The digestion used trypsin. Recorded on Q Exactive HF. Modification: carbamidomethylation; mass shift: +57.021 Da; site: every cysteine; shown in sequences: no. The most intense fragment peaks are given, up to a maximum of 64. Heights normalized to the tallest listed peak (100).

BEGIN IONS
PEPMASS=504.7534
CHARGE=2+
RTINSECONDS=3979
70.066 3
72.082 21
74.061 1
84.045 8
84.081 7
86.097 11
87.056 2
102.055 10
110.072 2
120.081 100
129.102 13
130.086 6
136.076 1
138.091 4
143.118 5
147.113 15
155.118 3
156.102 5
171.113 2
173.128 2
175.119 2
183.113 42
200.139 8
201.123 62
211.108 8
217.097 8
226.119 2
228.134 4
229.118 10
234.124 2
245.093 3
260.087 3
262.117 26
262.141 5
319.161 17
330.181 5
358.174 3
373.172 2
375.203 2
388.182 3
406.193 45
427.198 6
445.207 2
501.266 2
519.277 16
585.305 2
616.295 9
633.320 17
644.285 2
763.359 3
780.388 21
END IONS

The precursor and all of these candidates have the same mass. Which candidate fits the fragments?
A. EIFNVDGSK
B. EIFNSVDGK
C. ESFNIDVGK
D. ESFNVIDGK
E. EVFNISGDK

E (EVFNISGDK). The number of matched b and y ions is 2 for A, 2 for B, 1 for C, 2 for D and 8 for E.

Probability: 99%
What each peak is: y1 at 147.113 | y2 at 262.141 | y3 at 319.161 | y4 at 406.193 | y5 at 519.277 | y6 at 633.320 | y7 at 780.388 | b2 at 229.118 | y1-18 at 129.102 | y1-17 at 130.086 | y4-18 at 388.182 | y5-18 at 501.266 | y6-17 at 616.295 | y7-17 at 763.359 | b2-18 at 211.108 | b3-18 at 358.174 | b5-18 at 585.305 | a1 at 102.055 | a2 at 201.123 | int NI-28 at 200.139 | int NI at 228.134 | int FN-28 at 234.124 | int SGD at 260.087 | int FN at 262.117 | int ISGD at 373.172 | int FNI at 375.203 | imm(V) at 72.082 | imm(E-18) at 84.045 | imm(K-17) at 84.081 | imm(L/I) at 86.097 | imm(N) at 87.056 | imm(F) at 120.081